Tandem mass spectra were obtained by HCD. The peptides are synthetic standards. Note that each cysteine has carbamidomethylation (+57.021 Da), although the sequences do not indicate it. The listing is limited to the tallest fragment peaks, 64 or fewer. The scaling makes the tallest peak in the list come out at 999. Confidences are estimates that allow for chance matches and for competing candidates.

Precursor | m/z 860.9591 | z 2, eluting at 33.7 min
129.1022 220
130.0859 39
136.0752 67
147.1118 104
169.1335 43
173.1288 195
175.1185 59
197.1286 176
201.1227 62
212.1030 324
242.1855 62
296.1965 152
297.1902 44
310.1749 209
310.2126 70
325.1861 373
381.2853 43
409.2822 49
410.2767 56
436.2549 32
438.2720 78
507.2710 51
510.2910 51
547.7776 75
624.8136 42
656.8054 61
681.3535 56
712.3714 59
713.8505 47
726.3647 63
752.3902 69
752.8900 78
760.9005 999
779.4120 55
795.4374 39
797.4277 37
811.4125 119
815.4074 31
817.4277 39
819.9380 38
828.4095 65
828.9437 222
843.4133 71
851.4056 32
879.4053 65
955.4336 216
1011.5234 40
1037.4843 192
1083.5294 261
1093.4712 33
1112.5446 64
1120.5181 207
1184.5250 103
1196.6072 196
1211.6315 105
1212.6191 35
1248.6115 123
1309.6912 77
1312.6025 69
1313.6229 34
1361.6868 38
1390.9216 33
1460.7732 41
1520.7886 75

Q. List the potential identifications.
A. SIPNIIKNDSETVYK [99%]

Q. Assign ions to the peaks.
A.
- y1, 147.1118
- y2, 310.1749
- y4, 510.2910
- y6, 726.3647
- y8, 955.4336
- y9, 1083.5294
- y10, 1196.6072
- y11, 1309.6912
- y12²⁺, 712.3714
- y13, 1520.7886
- y13²⁺, 760.9005
- b2, 201.1227
- b11, 1211.6315
- y1-H2O, 129.1022
- y1-NH3, 130.0859
- y13-NH3²⁺, 752.3902
- a2, 173.1288
- internal PN, 212.1030
- internal IK, 242.1855
- internal IPN, 325.1861
- internal IPNI, 438.2720
- Imm-Y, 136.0752
- y13-NH3²⁺ isotope, 752.8900

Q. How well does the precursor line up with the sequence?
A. The calculated m/z is 860.9594, so the error is -0.4 ppm.

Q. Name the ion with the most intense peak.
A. m/z 760.9005, ion y13²⁺, the last 13 residues (PNIIKNDSETVYK), charge 2+.

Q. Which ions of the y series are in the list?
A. y1, y2, y4, y6, y8, y9, y10, y11, y12 and y13.